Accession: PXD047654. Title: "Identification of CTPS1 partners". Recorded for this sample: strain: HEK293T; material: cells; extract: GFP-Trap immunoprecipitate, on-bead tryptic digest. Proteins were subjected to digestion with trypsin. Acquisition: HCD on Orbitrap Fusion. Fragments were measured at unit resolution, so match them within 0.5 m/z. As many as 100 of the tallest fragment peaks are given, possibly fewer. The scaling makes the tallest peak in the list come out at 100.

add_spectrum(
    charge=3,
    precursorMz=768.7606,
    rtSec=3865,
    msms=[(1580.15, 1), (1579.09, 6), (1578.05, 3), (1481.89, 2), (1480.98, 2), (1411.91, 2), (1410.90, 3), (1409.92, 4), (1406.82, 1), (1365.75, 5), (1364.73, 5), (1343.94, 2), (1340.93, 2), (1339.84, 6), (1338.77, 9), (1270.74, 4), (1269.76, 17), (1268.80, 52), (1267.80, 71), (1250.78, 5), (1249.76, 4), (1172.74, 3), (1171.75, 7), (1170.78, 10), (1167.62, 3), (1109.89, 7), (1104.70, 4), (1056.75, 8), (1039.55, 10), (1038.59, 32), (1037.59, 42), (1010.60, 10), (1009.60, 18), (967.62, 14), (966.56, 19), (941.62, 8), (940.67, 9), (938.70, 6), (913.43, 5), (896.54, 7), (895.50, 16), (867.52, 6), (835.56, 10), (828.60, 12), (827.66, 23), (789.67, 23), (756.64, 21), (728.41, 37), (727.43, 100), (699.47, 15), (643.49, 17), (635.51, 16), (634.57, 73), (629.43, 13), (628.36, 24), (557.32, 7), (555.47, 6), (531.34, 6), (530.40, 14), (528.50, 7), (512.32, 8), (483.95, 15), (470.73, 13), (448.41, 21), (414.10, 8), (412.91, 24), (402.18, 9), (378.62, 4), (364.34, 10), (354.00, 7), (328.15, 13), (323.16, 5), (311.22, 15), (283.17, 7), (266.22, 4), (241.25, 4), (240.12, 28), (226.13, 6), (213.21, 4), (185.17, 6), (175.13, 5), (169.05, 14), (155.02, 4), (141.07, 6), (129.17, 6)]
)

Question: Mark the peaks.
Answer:
175.13 → y1+
402.18 → y3+
530.40 → y4+
643.49 → y5+
756.64 → y6+
827.66 → y7+
940.67 → y8+
528.50 → y9++
1170.78 → y10+
1267.80 → y11+
634.57 → y11++
1338.77 → y12+
1409.92 → y13+
1480.98 → y14+
1578.05 → y15+
789.67 → y15++
557.32 → b5+
628.36 → b6+
727.43 → b7+
364.34 → b7++
412.91 → b8++
895.50 → b9+
448.41 → b9++
966.56 → b10+
483.95 → b10++
1037.59 → b11+
1364.73 → b14+
512.32 → y4-H2O+
1250.78 → y11-NH3+
1056.75 → b21-H2O++
129.17 → a1+
699.47 → a7+
867.52 → a9+
470.73 → y13+++ or y8++
531.34 → y4+ M+1
728.41 → b7+ M+1
828.60 → y7+ M+1
896.54 → b9+ M+1
967.62 → b10+ M+1
1038.59 → b11+ M+1
1171.75 → y10+ M+1
1268.80 → y11+ M+1
1339.84 → y12+ M+1
1365.75 → b14+ M+1
1410.90 → y13+ M+1
1481.89 → y14+ M+1

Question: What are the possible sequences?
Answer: REEAAAVPAAAPDDLALLKNLR
Chance of being right: 99%
Not ruled out: nothing close